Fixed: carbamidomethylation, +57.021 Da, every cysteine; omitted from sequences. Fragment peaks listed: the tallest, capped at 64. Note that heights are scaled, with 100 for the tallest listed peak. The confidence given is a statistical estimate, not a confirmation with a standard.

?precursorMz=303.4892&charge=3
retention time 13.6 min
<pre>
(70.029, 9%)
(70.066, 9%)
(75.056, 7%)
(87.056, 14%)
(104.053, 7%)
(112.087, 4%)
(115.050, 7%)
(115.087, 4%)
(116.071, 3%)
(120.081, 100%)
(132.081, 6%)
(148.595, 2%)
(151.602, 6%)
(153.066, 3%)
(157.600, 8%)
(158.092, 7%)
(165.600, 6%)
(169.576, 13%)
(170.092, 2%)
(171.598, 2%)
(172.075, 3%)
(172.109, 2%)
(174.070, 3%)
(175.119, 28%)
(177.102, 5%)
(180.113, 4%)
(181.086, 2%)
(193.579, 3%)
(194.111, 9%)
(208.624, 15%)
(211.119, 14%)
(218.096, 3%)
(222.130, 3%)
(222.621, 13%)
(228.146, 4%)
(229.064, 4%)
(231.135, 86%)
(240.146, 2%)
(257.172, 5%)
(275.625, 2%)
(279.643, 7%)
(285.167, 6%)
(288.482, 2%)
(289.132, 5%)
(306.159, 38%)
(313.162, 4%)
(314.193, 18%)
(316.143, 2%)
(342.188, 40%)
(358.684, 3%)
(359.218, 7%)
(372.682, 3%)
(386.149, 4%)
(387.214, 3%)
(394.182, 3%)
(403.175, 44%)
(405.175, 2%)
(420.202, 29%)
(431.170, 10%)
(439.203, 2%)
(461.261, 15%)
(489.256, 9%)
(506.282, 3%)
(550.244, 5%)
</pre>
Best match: GR[Methyl]GGFNMR (confidence 99%)
Precursor mass error: +1.2 ppm; Backbone bonds with an ion: 6 of 7; Taxon: Homo sapiens; Measured neutral mass: 907.446 Da; Stretches of unproven order: G1-R2
Identified fragments: 120.081 imm. F, 403.175 y3-NH3+, 342.188 b4+, 306.159 y2+, 420.202 y3+, 175.119 y1+, 314.193 a4+, 461.261 a5+, 87.056 imm. N, 211.119 b2-NH3+, 489.256 b5+, 104.053 imm. M, 115.050 internal GG, 158.092 y1-NH3+, 285.167 b3+, 257.172 a3+, 289.132 y2-NH3+, 550.244 y4-NH3+, 112.087 imm. R-NH3, 228.146 b2+, 275.625 y4-NH3++, 171.598 b4++

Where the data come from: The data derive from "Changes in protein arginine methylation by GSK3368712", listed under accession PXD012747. Derived from Homo sapiens. Urea lysis, reduction, alkylation, trypsin digestion, C18 desalting; immunoaffinity enrichment (MethylScan) with mono-methyl, asymmetric and symmetric dimethyl arginine motif antibodies; STAGE tip cleanup, secondary trypsin digest; label-free LC-MS/MS on Orbitrap Fusion Lumos. The digestion used trypsin. Fragmentation used: HCD.